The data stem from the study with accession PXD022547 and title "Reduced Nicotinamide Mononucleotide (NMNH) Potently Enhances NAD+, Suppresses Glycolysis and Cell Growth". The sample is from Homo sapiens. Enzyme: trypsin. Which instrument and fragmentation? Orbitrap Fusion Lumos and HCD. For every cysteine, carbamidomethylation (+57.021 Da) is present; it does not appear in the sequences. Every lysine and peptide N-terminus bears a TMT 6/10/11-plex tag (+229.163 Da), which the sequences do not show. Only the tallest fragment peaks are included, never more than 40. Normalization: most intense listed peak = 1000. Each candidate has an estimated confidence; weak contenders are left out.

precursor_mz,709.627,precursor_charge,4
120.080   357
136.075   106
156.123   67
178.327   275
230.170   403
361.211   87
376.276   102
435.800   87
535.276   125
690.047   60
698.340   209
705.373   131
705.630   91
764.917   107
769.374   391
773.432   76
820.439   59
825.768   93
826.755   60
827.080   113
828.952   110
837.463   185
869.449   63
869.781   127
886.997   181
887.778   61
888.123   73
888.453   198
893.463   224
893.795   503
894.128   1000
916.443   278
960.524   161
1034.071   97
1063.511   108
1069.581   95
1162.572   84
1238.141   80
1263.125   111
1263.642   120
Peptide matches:
#1 MSSYAFFVQTCREEHKK: high
Mods: only the fixed ones
Formula: C118[13C]12H202N29[15N]3O34S2
Explained intensity: 57%
Bonds covered: 10 of 16
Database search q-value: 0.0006
Annotated peaks:
230.170	tag ion
769.374	b5
120.080	F immonium
916.443	b6
698.340	b4
888.453	a6
837.463	y9^2+
886.997	y10^2+
960.524	y11^2+
705.373	precursor-NH3^4+
535.276	b3
828.952	y9-NH3^2+
1063.511	b7
764.917	y8-NH3^2+
136.075	Y immonium
376.276	y1
1034.071	y12^2+
1069.581	y13^2+
825.768	y16^3+
705.630	precursor-NH3^4+ isotope
361.211	b1
435.800	y3^2+
1162.572	b8
1238.141	y16^2+
773.432	y8^2+